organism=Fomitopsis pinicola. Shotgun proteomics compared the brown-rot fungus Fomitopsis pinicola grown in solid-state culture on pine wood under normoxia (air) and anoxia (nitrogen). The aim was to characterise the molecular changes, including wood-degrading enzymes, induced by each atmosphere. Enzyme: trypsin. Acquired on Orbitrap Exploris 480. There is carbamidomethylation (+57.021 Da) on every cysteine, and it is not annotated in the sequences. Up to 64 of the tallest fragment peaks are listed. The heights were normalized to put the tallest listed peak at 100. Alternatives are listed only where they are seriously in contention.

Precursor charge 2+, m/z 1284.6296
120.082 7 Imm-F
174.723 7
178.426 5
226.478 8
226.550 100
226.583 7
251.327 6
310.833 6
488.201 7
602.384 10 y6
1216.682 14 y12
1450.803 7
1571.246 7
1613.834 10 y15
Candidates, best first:
1. YGVNAFDTSAYYGESEIVLGTALK - 0.60